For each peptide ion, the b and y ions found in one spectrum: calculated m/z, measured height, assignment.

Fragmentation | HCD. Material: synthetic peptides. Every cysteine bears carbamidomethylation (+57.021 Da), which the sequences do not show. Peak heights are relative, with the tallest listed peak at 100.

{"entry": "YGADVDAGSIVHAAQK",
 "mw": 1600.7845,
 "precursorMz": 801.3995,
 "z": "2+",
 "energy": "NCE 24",
 "mass": [147.1128, 221.0921, 275.1714, 292.1292, 346.2085, 407.1561, 417.2456, 506.2245, 548.7909, 554.3045, 598.3251, 621.2515, 653.3729, 655.8386, 691.3572, 692.2886, 719.8679, 728.3468, 749.3101, 766.4570, 836.3421, 853.4890, 910.5105, 949.4261, 981.5476, 1048.4945, 1096.5746, 1185.5535, 1195.6429, 1256.5906, 1310.6699, 1327.6277, 1455.6863],
 "intensity": [20, 13, 10, 10, 15, 42, 25, 29, 5, 34, 14, 29, 31, 16, 22, 20, 22, 10, 4, 10, 4, 20, 66, 9, 52, 9, 100, 13, 22, 10, 5, 15, 9],
 "ann": ["y1", "b2", "y2", "b3", "y3", "b4", "y4", "b5", "y11(2+)", "y5", "y12(2+)", "b6", "y6", "y13(2+)", "y14(2+)", "b7", "y15(2+)", "b15(2+)", "b8", "y7", "b9", "y8", "y9", "b10", "y10", "b11", "y11", "b12", "y12", "b13", "y13", "b14", "b15"]}

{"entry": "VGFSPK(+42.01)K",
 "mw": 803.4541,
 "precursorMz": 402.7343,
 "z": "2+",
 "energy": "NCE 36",
 "mass": [147.1128, 157.0972, 304.1656, 317.2183, 414.2711, 501.3031, 648.3715, 705.3930],
 "intensity": [3, 16, 1, 28, 100, 29, 4, 21],
 "ann": ["y1", "b2", "b3", "y2", "y3", "y4", "y5", "y6"]}

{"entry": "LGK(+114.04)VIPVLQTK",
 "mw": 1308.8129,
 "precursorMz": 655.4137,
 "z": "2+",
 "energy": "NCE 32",
 "mass": [147.1128, 171.1128, 248.1605, 376.2191, 413.2507, 489.3031, 512.3191, 570.3610, 588.3715, 598.8717, 625.4032, 685.4243, 722.4559, 798.5084, 821.5244, 897.5768, 934.6084, 1062.6670, 1139.7147, 1196.7361],
 "intensity": [3, 1, 8, 8, 54, 13, 30, 10, 3, 10, 21, 100, 1, 45, 4, 36, 2, 1, 1, 2],
 "ann": ["y1", "b2", "y2", "y3", "b3", "y4", "b4", "y9(2+)", "y5", "y10(2+)", "b5", "y6", "b6", "y7", "b7", "y8", "b8", "b9", "y9", "y10"]}

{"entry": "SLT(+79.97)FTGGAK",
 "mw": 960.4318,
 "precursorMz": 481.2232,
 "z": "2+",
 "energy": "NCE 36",
 "mass": [147.1128, 201.1234, 218.1499, 275.1714, 332.1928, 382.1374, 433.2405, 580.3090],
 "intensity": [52, 46, 20, 28, 68, 9, 100, 86],
 "ann": ["y1", "b2", "y2", "y3", "y4", "b3", "y5", "y6"]}

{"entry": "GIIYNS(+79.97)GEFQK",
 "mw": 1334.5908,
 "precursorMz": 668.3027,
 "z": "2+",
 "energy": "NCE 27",
 "mass": [147.1128, 171.1128, 275.1714, 284.1969, 422.2398, 526.7079, 551.2824, 583.2499, 608.3038, 639.7919, 775.3022, 889.3452, 1052.4084, 1165.4926],
 "intensity": [26, 34, 11, 47, 22, 21, 8, 53, 19, 8, 16, 56, 100, 38],
 "ann": ["y1", "b2", "y2", "b3", "y3", "y8(2+)", "y4", "y9(2+)", "y5", "y10(2+)", "y6", "y7", "y8", "y9"]}

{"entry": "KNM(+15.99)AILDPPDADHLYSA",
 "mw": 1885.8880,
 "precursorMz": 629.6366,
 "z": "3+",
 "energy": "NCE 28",
 "mass": [177.0870, 287.6545, 340.1503, 344.1965, 390.1806, 401.7100, 446.1958, 450.2364, 461.2177, 494.7222, 543.2485, 556.2762, 574.3018, 590.2933, 600.7620, 687.3858, 705.3203, 717.8377, 774.3798, 776.3574, 802.4128, 855.9114, 891.3843, 899.4274, 988.4371, 1085.4899, 1200.5167],
 "intensity": [23, 3, 5, 2, 2, 4, 4, 5, 10, 9, 100, 1, 38, 3, 4, 17, 1, 5, 7, 4, 93, 8, 10, 6, 36, 16, 2],
 "ann": ["y2", "b5(2+)", "y3", "b6(2+)", "b3", "b7(2+)", "y8(2+)", "b8(2+)", "b4", "y9(2+)", "y10(2+)", "b10(2+)", "b5", "y5", "y11(2+)", "b6", "y6", "b13(2+)", "b14(2+)", "y7", "b7", "b15(2+)", "y8", "b16(2+)", "y9", "y10", "y11"]}

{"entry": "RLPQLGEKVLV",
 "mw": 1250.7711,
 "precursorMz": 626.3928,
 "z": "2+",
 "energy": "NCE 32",
 "mass": [118.0863, 231.1703, 270.1924, 304.6976, 333.2083, 458.3337, 461.7771, 495.3038, 511.3113, 567.8533, 608.3879, 665.4093, 794.4519, 922.5469, 982.5931, 1021.6153],
 "intensity": [2, 16, 14, 2, 3, 2, 6, 18, 100, 34, 27, 20, 94, 54, 2, 21],
 "ann": ["y1", "y2", "b2", "b5(2+)", "b6(2+)", "y4", "b8(2+)", "b4", "b9(2+)", "b10(2+)", "b5", "b6", "b7", "b8", "y9", "b9"]}

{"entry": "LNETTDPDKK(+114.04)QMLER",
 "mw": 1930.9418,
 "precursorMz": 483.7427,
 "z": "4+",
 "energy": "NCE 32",
 "mass": [175.1190, 228.1343, 304.1616, 357.1768, 417.2456, 420.2239, 458.2245, 523.7924, 548.2861, 581.3058, 629.8323, 676.3447, 687.3457, 737.8696, 788.3934, 852.9147, 918.4825, 1046.5775, 1161.6045],
 "intensity": [9, 13, 10, 5, 23, 53, 3, 17, 25, 20, 100, 18, 16, 15, 22, 2, 10, 2, 3],
 "ann": ["y1", "b2", "y2", "b3", "y3", "y9(3+)", "b4", "y7(2+)", "y4", "y8(2+)", "y9(2+)", "y5", "y10(2+)", "y11(2+)", "y12(2+)", "y13(2+)", "y6", "y7", "y8"]}

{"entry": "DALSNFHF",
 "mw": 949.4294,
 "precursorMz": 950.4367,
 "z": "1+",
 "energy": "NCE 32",
 "mass": [187.0713, 300.1554, 303.1452, 387.1874, 450.2136, 501.2303, 564.2565, 648.2988, 651.2885, 764.3726, 785.3577, 835.4097],
 "intensity": [10, 17, 100, 4, 19, 4, 8, 23, 16, 7, 19, 5],
 "ann": ["b2", "b3", "y2", "b4", "y3", "b5", "y4", "b6", "y5", "y6", "b7", "y7"]}

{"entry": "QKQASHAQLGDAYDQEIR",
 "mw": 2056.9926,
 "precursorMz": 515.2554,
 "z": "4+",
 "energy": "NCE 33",
 "mass": [175.1190, 288.2030, 330.6692, 376.1959, 412.2009, 417.2456, 440.2252, 496.7672, 525.2780, 545.3042, 582.7914, 601.2870, 618.3100, 660.3311, 751.3846, 823.3945, 879.4431],
 "intensity": [33, 54, 2, 5, 2, 43, 10, 8, 7, 74, 33, 8, 30, 100, 2, 13, 2],
 "ann": ["y1", "y2", "y5(2+)", "b7(2+)", "y6(2+)", "y3", "b8(2+)", "b9(2+)", "b10(2+)", "y4", "b11(2+)", "y16(3+)", "b12(2+)", "y5", "b7", "y6", "b8"]}

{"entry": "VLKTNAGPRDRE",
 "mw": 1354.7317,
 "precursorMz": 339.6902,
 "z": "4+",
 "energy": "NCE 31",
 "mass": [304.1616, 336.6748, 365.1855, 381.8670, 400.7041, 419.1885, 419.5617, 457.7256, 508.2494, 572.2969],
 "intensity": [7, 1, 4, 3, 6, 2, 2, 12, 100, 37],
 "ann": ["y2", "y5(2+)", "y6(2+)", "y10(3+)", "y7(2+)", "y3", "y11(3+)", "y8(2+)", "y9(2+)", "y10(2+)"]}

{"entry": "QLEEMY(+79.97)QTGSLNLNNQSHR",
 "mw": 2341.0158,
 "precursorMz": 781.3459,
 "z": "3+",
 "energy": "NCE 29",
 "mass": [175.1190, 242.1499, 312.1779, 371.1925, 378.1808, 399.2099, 434.7228, 491.7443, 527.2685, 548.2863, 591.8024, 620.3130, 641.3114, 670.8369, 734.8662, 755.3543, 856.3810, 868.4384, 921.9012, 982.4813, 986.4225, 1050.9438, 1095.5654, 1239.6189],
 "intensity": [34, 38, 17, 14, 16, 23, 13, 13, 9, 12, 9, 60, 35, 66, 40, 100, 97, 47, 54, 93, 17, 49, 16, 29],
 "ann": ["y1", "b2", "y2", "b3", "y6(2+)", "y3", "y7(2+)", "y8(2+)", "y4", "y9(2+)", "y10(2+)", "y11(2+)", "y5", "y12(2+)", "y13(2+)", "y6", "y14(2+)", "y7", "y15(2+)", "y8", "y16(2+)", "y17(2+)", "y9", "y11"]}

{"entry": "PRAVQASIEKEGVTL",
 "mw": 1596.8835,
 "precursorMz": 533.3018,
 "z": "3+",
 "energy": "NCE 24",
 "mass": [132.1019, 233.1496, 254.1611, 276.6663, 312.1848, 355.7008, 388.2134, 389.2395, 412.2429, 424.2667, 444.7555, 476.7642, 488.2715, 518.2820, 523.7900, 540.8116, 552.3253, 605.3329, 623.3624, 633.8437, 646.3770, 683.3779, 710.3944, 733.9017, 775.4196, 823.4785, 888.5037, 952.5211, 975.5357, 1046.5729],
 "intensity": [47, 70, 2, 25, 18, 33, 2, 5, 3, 10, 12, 7, 4, 3, 2, 3, 20, 6, 31, 14, 21, 100, 30, 81, 66, 14, 26, 11, 14, 7],
 "ann": ["y1", "y2", "b2", "b5(2+)", "b6(2+)", "b7(2+)", "y7(2+)", "y4", "b8(2+)", "b4", "y8(2+)", "b9(2+)", "y9(2+)", "y5", "y10(2+)", "b10(2+)", "b5", "b11(2+)", "b6", "b12(2+)", "y6", "b13(2+)", "b7", "b14(2+)", "y7", "b8", "y8", "b9", "y9", "y10"]}

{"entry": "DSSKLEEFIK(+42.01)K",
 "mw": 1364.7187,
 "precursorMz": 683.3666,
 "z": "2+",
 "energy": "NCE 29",
 "mass": [147.1128, 317.2183, 418.1932, 430.3024, 531.2773, 538.8212, 577.3708, 582.3372, 625.8531, 660.3199, 706.4134, 789.3625, 835.4560, 936.4309, 948.5400, 1049.5150, 1076.6350, 1163.6670, 1219.6205],
 "intensity": [22, 51, 7, 9, 15, 27, 12, 12, 100, 8, 17, 5, 34, 12, 52, 16, 8, 2, 9],
 "ann": ["y1", "y2", "b4", "y3", "b5", "y8(2+)", "y4", "y9(2+)", "y10(2+)", "b6", "y5", "b7", "y6", "b8", "y7", "b9", "y8", "y9", "b10"]}